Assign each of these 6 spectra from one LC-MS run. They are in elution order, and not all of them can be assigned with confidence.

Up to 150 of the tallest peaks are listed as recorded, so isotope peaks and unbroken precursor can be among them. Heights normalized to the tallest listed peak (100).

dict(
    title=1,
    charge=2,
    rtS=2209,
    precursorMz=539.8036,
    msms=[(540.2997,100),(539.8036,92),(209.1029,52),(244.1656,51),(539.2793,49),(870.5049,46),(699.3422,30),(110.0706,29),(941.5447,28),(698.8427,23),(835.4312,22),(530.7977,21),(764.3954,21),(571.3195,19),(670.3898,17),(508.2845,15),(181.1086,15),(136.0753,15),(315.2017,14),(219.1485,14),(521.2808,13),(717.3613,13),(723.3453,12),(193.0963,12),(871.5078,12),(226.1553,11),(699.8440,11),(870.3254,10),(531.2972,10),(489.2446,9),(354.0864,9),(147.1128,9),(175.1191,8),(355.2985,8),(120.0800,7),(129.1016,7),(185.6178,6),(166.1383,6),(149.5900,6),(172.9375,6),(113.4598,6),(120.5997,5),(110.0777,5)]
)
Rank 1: HASLVGQAAPK [almost certain, 99%]
Formula: C47H79N15O14; Monoisotopic mass: 1077.5931 Da; Cleavages seen: 7 of 10
Explained peaks:
110.0706  Imm-H
129.1016  y1-H2O
147.1128  y1
181.1086  a2
209.1029  b2
226.1553  y2-H2O
244.1656  y2
315.2017  y3
508.2845  b5
530.7977  precursor-H2O²⁺
531.2972  precursor-H2O²⁺ iso1
539.8036  precursor²⁺
571.3195  y6
670.3898  y7
764.3954  b8
835.4312  b9
870.5049  y9
871.5078  y9 iso1
941.5447  y10

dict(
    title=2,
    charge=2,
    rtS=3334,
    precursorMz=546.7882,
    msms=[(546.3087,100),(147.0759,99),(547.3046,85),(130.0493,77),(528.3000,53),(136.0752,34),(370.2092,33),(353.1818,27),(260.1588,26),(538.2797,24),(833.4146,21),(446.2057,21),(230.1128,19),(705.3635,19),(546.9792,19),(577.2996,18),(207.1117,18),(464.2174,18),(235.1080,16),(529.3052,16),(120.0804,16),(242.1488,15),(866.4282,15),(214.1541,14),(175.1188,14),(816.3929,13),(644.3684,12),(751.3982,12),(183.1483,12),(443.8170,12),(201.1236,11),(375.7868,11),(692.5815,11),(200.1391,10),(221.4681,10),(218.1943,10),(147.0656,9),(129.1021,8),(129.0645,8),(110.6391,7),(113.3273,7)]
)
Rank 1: YATQLQQIQ [almost certain, 99%]
Formula: C48H77N13O16; Monoisotopic mass: 1091.5611 Da; Cleavages seen: 6 of 8
Explained peaks:
129.0645  y1-H2O
130.0493  y1-NH3
136.0752  Imm-Y
147.0759  y1
207.1117  a2
230.1128  int(TQ)
235.1080  b2
242.1488  y2-H2O
260.1588  y2
370.2092  y3-H2O
446.2057  b4-H2O
464.2174  b4
538.2797  precursor-NH3²⁺
577.2996  b5
705.3635  b6
816.3929  b7-NH3
833.4146  b7

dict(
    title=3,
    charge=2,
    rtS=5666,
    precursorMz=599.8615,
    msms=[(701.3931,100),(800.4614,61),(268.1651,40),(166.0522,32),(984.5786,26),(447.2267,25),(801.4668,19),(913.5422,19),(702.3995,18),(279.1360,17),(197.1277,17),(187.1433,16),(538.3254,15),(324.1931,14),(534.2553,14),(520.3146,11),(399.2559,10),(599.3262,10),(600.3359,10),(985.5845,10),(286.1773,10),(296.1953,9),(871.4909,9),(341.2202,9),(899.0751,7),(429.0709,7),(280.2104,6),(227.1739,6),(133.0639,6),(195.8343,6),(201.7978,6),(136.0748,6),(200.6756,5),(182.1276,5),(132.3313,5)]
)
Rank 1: LTALVGELVGAR [highly likely, 90%]
Formula: C53H95N15O16; Monoisotopic mass: 1197.7081 Da; Cleavages seen: 4 of 11
Explained peaks:
187.1433  a2
197.1277  b2-H2O
268.1651  b3-H2O
286.1773  b3
341.2202  int(ALVG)
399.2559  b4
701.3931  y7
702.3995  y7 iso1
800.4614  y8
801.4668  y8 iso1
913.5422  y9
984.5786  y10
985.5845  y10 iso1

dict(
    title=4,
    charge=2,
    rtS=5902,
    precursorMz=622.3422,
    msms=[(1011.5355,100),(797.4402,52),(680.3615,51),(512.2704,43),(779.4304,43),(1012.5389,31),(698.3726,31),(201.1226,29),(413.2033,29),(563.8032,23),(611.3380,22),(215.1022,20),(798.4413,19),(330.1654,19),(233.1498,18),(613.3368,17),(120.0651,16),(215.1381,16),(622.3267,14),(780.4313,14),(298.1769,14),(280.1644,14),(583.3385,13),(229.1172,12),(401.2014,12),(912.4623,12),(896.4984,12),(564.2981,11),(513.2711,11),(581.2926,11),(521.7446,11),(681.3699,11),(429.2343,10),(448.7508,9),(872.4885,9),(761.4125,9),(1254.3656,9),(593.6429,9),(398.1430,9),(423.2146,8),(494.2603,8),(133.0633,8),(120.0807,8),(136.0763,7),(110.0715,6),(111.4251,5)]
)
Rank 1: VPTVDVSVVDLT [almost certain, 98%]
Formula: C55H94N12O20; Monoisotopic mass: 1242.6707 Da; Cleavages seen: 8 of 11
Explained peaks:
120.0651  y1
201.1226  int(TV)
215.1022  int(VD)
215.1381  y2-H2O
229.1172  int(DL)
233.1498  y2
280.1644  b3-H2O
298.1769  b3
330.1654  y3-H2O
401.2014  int(VDVS)
413.2033  int(PTVD)
429.2343  y4-H2O
494.2603  b5-H2O
512.2704  b5
513.2711  b5 iso1
611.3380  b6
613.3368  precursor-H2O²⁺
680.3615  b7-H2O
681.3699  b7-H2O iso1
698.3726  b7
779.4304  b8-H2O
780.4313  b8-H2O iso1
797.4402  b8
798.4413  b8 iso1
896.4984  b9
1011.5355  b10
1012.5389  b10 iso1

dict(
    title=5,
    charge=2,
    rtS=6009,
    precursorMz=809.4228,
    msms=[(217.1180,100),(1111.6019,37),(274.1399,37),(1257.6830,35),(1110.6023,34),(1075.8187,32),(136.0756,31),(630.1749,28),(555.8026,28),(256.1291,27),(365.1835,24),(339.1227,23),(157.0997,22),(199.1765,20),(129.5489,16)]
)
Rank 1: NPNRPIASFIFSGPT [highly likely, 90%]
Formula: C74H112N20O21; Monoisotopic mass: 1616.8311 Da; Cleavages seen: 4 of 14
Explained peaks:
217.1180  y2
256.1291  y3-H2O
274.1399  y3
555.8026  b10²⁺
1110.6023  b10
1111.6019  b10 iso1
1257.6830  b11

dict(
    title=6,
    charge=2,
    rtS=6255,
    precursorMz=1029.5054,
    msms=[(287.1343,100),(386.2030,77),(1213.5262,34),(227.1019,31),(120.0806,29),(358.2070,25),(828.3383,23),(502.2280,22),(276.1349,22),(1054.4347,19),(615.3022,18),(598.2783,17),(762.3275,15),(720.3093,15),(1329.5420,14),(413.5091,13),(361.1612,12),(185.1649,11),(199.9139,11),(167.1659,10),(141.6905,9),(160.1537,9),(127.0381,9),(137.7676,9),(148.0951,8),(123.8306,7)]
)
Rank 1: TGQVPDPTSTDNPEFQIVL [about even, 60%]
Explained peaks:
120.0806  Imm-F
227.1019  int(PE)
276.1349  int(FQ)
287.1343  b3
358.2070  a4
386.2030  b4
502.2280  int(PEFQ)
598.2783  b6
1213.5262  b12

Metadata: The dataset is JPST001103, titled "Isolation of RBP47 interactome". The specimen is from Arabidopsis thaliana. Conditions of this sample: material: leaf; extract: anti-GFP immunoprecipitate, on-bead tryptic digest. Digestion was done with trypsin. The experiment used LTQ Orbitrap as its mass spectrometer.